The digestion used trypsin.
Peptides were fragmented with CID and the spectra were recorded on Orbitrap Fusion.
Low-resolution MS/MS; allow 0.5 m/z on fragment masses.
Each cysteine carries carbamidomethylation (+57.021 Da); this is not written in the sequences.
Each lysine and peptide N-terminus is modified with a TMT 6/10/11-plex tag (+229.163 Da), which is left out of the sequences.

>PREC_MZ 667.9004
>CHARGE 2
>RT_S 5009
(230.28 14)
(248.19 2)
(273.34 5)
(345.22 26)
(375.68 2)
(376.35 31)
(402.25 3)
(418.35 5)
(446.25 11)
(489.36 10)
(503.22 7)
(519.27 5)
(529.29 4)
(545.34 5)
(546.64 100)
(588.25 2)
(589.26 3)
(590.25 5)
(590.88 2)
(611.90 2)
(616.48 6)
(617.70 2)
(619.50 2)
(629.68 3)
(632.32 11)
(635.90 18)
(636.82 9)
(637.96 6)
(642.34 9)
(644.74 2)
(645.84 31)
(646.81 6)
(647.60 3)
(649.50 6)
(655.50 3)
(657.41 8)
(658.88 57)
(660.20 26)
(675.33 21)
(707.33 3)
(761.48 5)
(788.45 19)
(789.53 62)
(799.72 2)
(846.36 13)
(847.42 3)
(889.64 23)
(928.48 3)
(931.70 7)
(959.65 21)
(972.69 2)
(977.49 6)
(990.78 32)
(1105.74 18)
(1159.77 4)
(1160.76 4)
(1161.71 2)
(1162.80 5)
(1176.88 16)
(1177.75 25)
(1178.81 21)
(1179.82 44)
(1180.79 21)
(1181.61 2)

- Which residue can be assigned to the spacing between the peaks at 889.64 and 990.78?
  The distance between the peaks is 101.14, which fits the residue mass of threonine (T), 101.05.

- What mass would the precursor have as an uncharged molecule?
  It comes to 1333.786 Da, via (m/z − 1.00728) × 2.

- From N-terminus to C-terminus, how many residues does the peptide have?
  Its length is 8 residues.

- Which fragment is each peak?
  345.22 is b1; 376.35 is y1; 418.35 is a2; 446.25 is b2; 489.36 is y2; 519.27 is a3; 546.64 is y3; 632.32 is a4; 642.34 is b4-H2O; 657.41 is y4-H2O; 658.88 is prec-H2O++; 660.20 is b4; 675.33 is y4; 761.48 is a5; 788.45 is y5; 789.53 is b5; 846.36 is b6; 847.42 is b6 M+1; 889.64 is y6; 959.65 is b7; 972.69 is y7-H2O; 990.78 is y7

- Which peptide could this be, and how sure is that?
  1. DTTIEGLK - near certain, 99%

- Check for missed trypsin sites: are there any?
  None present.